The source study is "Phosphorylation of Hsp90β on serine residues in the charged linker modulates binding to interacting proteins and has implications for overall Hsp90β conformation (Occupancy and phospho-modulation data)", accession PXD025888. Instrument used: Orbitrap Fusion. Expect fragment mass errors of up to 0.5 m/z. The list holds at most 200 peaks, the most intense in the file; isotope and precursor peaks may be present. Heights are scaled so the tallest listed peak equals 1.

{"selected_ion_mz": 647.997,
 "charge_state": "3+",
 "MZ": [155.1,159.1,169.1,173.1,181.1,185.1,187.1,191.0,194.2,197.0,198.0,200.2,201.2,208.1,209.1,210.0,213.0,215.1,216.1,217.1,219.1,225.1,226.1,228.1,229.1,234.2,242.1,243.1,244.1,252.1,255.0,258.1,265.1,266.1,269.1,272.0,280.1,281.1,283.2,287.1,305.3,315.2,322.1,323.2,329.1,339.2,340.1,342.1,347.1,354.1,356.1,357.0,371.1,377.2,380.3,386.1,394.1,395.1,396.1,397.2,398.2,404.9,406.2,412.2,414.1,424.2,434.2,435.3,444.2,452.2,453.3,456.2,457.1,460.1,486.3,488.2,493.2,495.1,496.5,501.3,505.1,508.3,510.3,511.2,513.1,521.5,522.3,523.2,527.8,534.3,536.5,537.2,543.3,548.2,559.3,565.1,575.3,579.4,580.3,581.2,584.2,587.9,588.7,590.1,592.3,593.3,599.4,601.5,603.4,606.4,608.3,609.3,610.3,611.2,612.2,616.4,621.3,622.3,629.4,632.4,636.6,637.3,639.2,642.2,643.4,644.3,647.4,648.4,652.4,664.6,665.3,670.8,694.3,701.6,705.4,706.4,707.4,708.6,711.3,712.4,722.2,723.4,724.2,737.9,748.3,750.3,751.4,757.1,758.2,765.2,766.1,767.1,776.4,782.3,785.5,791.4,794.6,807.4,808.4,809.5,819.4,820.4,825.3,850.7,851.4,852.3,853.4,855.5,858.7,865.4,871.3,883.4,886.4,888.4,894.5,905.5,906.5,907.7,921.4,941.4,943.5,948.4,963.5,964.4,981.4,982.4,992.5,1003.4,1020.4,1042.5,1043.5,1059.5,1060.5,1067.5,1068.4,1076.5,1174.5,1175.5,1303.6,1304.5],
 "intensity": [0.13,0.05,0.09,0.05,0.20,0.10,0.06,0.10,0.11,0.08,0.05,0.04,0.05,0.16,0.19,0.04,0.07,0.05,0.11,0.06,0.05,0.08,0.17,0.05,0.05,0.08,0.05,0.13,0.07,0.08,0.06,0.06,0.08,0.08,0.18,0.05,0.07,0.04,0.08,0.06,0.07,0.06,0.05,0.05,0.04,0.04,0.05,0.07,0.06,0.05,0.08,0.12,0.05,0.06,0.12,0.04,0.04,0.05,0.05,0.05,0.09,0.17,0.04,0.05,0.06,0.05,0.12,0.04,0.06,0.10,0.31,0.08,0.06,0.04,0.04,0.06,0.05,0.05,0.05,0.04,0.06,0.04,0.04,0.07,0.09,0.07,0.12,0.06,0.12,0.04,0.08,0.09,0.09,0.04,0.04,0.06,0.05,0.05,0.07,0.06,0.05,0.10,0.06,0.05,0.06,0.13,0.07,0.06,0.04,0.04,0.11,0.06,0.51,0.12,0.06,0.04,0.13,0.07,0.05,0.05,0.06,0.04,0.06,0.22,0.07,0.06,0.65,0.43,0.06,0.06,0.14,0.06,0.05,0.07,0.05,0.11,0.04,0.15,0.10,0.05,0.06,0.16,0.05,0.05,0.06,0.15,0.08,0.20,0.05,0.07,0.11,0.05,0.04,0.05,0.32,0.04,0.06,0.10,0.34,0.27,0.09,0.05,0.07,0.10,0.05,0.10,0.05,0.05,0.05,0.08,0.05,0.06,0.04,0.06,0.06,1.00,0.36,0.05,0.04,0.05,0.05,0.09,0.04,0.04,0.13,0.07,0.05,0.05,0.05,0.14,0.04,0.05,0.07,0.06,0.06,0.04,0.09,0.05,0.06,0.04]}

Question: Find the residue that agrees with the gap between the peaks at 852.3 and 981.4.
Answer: The peaks are 129.1 apart, matching glutamate (E) with residue mass 129.0.

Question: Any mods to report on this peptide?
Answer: Yes, it is modified: a heavy SILAC label on K10 and a heavy SILAC label on K18.

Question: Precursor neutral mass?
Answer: Mass (neutral) 1940.969 Da, computed as (m/z − 1.00728) × 3.

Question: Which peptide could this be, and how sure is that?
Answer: QPVSGAVEGK[Label:13C(6)15N(2)]EELPDENK[Label:13C(6)15N(2)] (prob. 99%)

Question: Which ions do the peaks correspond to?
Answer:
m/z 155.1: y1
m/z 269.1: y2
m/z 398.2: y3
m/z 513.1: y4
m/z 610.3: y5
m/z 723.4: y6
m/z 852.3: y7
m/z 981.4: y8
m/z 1174.5: y10
m/z 587.9: y10²⁺
m/z 1303.6: y11
m/z 766.1: y14²⁺
m/z 226.1: b2
m/z 412.2: b4
m/z 825.3: b9
m/z 593.3: y5-NH3
m/z 208.1: b2-H2O
m/z 209.1: b2-NH3
m/z 452.2: b5-NH3
m/z 522.3: b6-H2O
m/z 621.3: b7-H2O
m/z 750.3: b8-H2O
m/z 807.4: b9-H2O
m/z 706.4: y6-NH3 or b14-H2O²⁺
m/z 642.2: parent-H2O³⁺
m/z 611.2: y5 isotope
m/z 724.2: y6 isotope
m/z 853.4: y7 isotope
m/z 982.4: y8 isotope
m/z 1175.5: y10 isotope
m/z 1304.5: y11 isotope

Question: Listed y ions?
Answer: y1, y2, y3, y4, y5, y6, y7, y8, y10, y11 and y14.

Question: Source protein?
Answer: Caveolae-associated protein 2 (CAVIN2, O95810), residues 174 to 191.

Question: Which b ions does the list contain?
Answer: b2, b4 and b9.